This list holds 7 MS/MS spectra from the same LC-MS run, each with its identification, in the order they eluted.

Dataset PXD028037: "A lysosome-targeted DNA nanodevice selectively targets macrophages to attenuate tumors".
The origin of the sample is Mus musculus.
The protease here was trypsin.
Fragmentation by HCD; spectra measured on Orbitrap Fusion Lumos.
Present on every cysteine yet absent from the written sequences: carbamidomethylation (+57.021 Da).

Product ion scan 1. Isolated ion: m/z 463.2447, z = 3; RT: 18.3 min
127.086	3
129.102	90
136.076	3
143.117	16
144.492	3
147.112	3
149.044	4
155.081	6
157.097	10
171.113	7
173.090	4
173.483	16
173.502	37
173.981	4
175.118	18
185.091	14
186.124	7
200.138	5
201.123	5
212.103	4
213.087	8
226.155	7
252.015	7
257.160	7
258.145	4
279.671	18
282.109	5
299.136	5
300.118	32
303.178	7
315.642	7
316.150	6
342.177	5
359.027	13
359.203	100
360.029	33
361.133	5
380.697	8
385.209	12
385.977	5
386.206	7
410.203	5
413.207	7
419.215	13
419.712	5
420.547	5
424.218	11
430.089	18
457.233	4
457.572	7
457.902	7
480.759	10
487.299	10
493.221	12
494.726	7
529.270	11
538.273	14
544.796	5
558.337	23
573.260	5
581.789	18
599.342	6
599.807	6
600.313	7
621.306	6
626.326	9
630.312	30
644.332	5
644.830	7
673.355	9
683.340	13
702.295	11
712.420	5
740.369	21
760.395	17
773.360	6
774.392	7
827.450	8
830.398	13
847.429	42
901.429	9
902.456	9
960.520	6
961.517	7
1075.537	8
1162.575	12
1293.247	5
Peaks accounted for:
157.10	b3++
175.12	y1
185.09	internal PS
200.14	internal AK
201.12	internal IS
226.16	b2
279.67	y5++
282.11	internal PSD-H2O
300.12	internal PSD
316.15	internal SDI
342.18	y3-NH3
359.20	y3
361.13	internal SSDA
380.70	y7++
410.20	b4-H2O
420.55	y12+++
424.22	y8++
457.57	precursor-NH3+++
480.76	y9++
487.30	y4
529.27	y10-H2O++
538.27	y10++
558.34	y5
581.79	y11++
621.31	y12-H2O++
630.31	y12++
760.40	y7
830.40	b8
847.43	y8
901.43	b9
960.52	y9
961.52	y9 iso1
1075.54	y10
1162.58	y11
Candidate peptides:
  KPSDISSDAKPSR, probability 99%
Elemental formula: C57H98N18O22; Theoretical neutral mass: 1386.7103 Da; Intensity explained: 48%; Cleavages seen: 10 of 12; Protein match: Papillary Renal Cell carcinoma (Translocation-associated) (Prcc, Q9EQC8); Position in protein: 207-219

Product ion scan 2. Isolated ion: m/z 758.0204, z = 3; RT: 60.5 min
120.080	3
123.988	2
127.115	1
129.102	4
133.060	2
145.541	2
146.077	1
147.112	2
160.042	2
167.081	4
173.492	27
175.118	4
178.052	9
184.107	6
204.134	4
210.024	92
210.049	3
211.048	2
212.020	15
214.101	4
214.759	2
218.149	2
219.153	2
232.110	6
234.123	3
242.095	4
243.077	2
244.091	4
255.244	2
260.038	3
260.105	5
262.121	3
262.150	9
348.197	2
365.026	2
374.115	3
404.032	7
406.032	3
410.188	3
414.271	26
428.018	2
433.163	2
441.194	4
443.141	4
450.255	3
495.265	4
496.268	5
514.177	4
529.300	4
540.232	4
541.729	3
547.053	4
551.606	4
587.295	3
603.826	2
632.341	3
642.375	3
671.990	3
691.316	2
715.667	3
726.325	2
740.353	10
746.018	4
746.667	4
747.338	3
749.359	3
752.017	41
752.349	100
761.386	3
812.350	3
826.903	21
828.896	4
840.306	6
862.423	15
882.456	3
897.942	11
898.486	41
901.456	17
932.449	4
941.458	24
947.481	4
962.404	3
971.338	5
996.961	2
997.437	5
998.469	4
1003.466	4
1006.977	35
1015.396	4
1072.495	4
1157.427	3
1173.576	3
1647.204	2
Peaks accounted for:
175.12	y1
232.11	a2
242.10	b2-H2O
243.08	b2-NH3
260.11	b2
262.15	y2
374.12	b3-NH3
541.73	b10-NH3++
587.30	y10++
632.34	y5
747.34	b14-H2O++
749.36	y13-H2O++
752.02	precursor-H2O+++
752.35	precursor-NH3+++
761.39	y6
812.35	b15-NH3++
826.90	y14++
862.42	y15++
897.94	y16++
932.45	y17-H2O++
941.46	y17++
947.48	y8
996.96	b18-H2O++
997.44	b18-NH3++
998.47	y18-NH3++
1006.98	y18++
1072.50	y19++
1173.58	y10
Candidate peptides:
  QMMSAAHGREPESVEQLESR, probability 99%
Elemental formula: C91H150N30O34S2; Theoretical neutral mass: 2271.0372 Da; Intensity explained: 44%; Cleavages seen: 12 of 19; Protein match: Sorting nexin-8 (Snx8, Q8CFD4); Position in protein: 350-369

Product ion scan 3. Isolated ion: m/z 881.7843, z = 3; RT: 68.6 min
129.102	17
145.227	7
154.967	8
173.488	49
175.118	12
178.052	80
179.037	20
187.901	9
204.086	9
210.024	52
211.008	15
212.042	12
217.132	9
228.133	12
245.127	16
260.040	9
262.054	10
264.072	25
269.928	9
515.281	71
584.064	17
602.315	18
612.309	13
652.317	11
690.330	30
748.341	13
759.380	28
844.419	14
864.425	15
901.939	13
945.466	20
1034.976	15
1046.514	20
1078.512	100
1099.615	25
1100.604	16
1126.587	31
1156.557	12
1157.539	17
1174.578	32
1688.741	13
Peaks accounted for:
129.10	y1-H2O
515.28	y5
602.32	y6
759.38	y14++
844.42	y8
945.47	y9
1046.51	y10
1126.59	b11
1156.56	y11-H2O
1157.54	y11-NH3
1174.58	y11
Candidate peptides:
  LKNPSSQVSGQPFVQTTNQSPPSSK, probability 90%
Elemental formula: C113H183N33O40; Theoretical neutral mass: 2642.3300 Da; Intensity explained: 30%; Cleavages seen: 7 of 24; Protein match: Poly(A) RNA polymerase, mitochondrial (Mtpap, Q9D0D3); Position in protein: 153-177

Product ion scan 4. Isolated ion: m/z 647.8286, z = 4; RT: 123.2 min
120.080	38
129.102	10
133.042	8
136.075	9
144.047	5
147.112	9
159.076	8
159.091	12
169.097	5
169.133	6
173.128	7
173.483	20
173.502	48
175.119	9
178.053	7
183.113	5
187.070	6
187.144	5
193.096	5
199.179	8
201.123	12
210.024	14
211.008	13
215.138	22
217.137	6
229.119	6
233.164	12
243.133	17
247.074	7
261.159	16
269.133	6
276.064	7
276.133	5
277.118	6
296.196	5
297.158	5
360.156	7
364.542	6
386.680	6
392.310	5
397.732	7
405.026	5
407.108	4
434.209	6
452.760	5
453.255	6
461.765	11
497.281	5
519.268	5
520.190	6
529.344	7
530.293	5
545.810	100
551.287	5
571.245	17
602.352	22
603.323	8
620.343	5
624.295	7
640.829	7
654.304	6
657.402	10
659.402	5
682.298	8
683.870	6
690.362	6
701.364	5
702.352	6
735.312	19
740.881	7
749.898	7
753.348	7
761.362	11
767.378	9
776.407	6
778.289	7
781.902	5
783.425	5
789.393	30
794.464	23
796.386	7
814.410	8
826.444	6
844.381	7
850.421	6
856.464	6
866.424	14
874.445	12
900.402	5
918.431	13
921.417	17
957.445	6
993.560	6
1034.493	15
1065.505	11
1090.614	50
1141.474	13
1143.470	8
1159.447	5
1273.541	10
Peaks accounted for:
133.04	immonium C(cam)
175.12	y1
215.14	a2
243.13	b2
297.16	internal PAQ
360.16	internal DML
397.73	y6++
407.11	internal CDM
453.26	y7-NH3++
461.77	y7++
497.28	y8++
520.19	internal CDML
529.34	y4
545.81	y9++
571.25	b10++
602.35	y10++
654.30	a6
657.40	y5
682.30	b6
794.46	y6
866.42	b8
957.45	b17-H2O++
993.56	y8
1090.61	y9
1141.47	b10
Candidate peptides:
  IEAAHCLACDMLIPAQHQLLQR, probability 99%
Elemental formula: C110H182N34O32S3; Theoretical neutral mass: 2587.2822 Da; Intensity explained: 37%; Cleavages seen: 12 of 21; Protein match: A-kinase anchor protein 8 (Akap8, Q9DBR0); Position in protein: 473-494

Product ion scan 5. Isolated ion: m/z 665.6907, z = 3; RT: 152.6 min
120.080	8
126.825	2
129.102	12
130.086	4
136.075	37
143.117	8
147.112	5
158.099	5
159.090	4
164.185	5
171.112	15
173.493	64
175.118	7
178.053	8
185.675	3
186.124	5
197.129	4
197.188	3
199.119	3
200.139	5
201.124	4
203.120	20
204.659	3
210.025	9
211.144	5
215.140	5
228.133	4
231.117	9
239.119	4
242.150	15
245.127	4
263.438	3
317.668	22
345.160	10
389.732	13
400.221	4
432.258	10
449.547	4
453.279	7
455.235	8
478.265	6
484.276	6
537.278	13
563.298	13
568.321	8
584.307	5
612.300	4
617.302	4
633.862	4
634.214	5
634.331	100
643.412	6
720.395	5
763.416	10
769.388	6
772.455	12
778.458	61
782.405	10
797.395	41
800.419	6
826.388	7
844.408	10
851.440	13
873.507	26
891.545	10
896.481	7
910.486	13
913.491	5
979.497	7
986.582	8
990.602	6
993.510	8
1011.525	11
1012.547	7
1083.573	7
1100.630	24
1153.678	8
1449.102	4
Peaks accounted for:
120.08	immonium F
136.08	immonium Y
143.12	a2
171.11	b2
175.12	y1
242.15	b3
245.13	y2-NH3
317.67	y6++
484.28	b5
537.28	y5
617.30	y6-NH3
634.33	y6
782.41	b9-H2O
797.40	y7
800.42	b9
910.49	y8
913.49	b10
993.51	y9-H2O
1011.53	y9
Candidate peptides:
  VAALEASGTLATLYPGAFSR, probability 99%
Elemental formula: C90H143N23O28; Theoretical neutral mass: 1994.0473 Da; Intensity explained: 38%; Cleavages seen: 11 of 19; Protein match: MMS19 nucleotide excision repair protein homolog (Mms19, Q9D071); Position in protein: 505-524
Likely interfering peptide: LGSGDDISVYVIPLIHGNK (3+, m/z 666.36): y1 147.11, y4 455.24, y5 568.32, y7 778.46, b9 844.41, y8 891.55, y10 1153.68

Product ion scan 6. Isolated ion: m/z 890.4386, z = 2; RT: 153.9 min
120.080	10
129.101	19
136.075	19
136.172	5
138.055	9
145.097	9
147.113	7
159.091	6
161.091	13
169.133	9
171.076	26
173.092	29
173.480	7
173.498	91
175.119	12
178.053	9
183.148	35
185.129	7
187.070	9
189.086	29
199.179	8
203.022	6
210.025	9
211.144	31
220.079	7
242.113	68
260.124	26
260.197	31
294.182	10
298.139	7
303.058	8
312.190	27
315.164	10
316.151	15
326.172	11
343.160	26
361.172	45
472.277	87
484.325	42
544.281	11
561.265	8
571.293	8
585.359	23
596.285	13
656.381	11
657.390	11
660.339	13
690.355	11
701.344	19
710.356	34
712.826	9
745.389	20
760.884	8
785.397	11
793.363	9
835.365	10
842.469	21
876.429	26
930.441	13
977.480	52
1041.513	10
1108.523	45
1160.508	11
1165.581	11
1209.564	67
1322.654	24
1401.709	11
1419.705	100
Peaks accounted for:
129.10	y1-H2O
145.10	internal TA-CO
147.11	y1
161.09	a2
171.08	b2-H2O
173.09	internal TA
183.15	internal PL-CO
189.09	b2
211.14	internal PL
242.11	b3-H2O
260.12	b3
260.20	y2
294.18	internal TPL-H2O
312.19	internal TPL
326.17	internal LPD
343.16	b4-H2O
361.17	b4
472.28	y4
544.28	internal PLTMT
585.36	y5
596.29	y10-H2O++
701.34	y12-H2O++
710.36	y12++
745.39	y6
760.88	y13++
785.40	b8-H2O
876.43	y7
977.48	y8
1108.52	y9
1209.56	y10
1322.65	y11
1401.71	y12-H2O
1419.71	y12
Candidate peptides:
  STATPLTMTMCLPDLK, probability 99%
Elemental formula: C75H130N18O25S3; Theoretical neutral mass: 1778.8617 Da; Intensity explained: 68%; Cleavages seen: 13 of 15; Protein match: GDP-fucose protein O-fucosyltransferase 1 (Pofut1, Q91ZW2); Position in protein: 278-293

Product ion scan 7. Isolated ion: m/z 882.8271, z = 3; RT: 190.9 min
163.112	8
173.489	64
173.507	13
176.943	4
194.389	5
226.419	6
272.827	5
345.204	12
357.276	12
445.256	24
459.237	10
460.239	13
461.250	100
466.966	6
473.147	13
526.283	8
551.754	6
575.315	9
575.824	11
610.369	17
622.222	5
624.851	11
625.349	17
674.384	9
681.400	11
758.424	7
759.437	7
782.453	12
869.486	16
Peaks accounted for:
460.24	b9-H2O++
575.32	b11++
610.37	y5
624.85	b12++
625.35	b12++ iso1
674.38	b13++
681.40	y6
758.42	b15-H2O++
782.45	y7
869.49	y8
Candidate peptides:
  DPLPGRSDVLVVVVSMLSTAPQPIR, probability 90%
Elemental formula: C117H200N32O35S; Theoretical neutral mass: 2645.4575 Da; Intensity explained: 28%; Cleavages seen: 7 of 24; Protein match: ADP-ribosylation factor-binding protein GGA1 (Gga1, Q8R0H9); Position in protein: 528-552